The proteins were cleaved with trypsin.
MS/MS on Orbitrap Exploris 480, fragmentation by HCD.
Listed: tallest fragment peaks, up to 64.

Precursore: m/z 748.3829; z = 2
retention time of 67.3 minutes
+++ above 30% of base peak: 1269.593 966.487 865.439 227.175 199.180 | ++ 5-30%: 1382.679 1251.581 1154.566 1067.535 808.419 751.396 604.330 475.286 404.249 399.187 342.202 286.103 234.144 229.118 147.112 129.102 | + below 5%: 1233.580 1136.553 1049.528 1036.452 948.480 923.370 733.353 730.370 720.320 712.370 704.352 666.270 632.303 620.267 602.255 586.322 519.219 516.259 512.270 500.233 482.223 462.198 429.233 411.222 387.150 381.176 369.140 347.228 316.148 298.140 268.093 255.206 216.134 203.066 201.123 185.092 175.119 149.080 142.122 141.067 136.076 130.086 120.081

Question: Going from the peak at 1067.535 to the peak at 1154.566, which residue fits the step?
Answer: The separation is 87.031, consistent with serine (S) at residue mass 87.032.

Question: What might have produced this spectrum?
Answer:
1. IIDSTTGGFEAGISK 0.99

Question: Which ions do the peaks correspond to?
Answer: 199.180: a2; 1269.593: y13; 865.439: y9; 966.487: y10; 227.175: b2; 475.286: y5; 1154.566: y12; 234.144: y2; 404.249: y4; 342.202: b3; 1067.535: y11; 808.419: y8; 604.330: y6; 1251.581: y13-H2O; 229.118: ID internal; 751.396: y7; 1382.679: y14; 147.112: y1; 129.102: y1-H2O; 347.228: y3; 203.066: DS internal; 120.081: Imm-F; 216.134: y2-H2O; 586.322: y6-H2O; 411.222: b4-H2O; 429.233: b4; 201.123: IS internal; 948.480: y10-H2O; 1136.553: y12-H2O; 130.086: y1-NH3; 316.148: IDS internal; 298.140: IDS-H2O internal; 512.270: b5-H2O; 1049.528: y11-H2O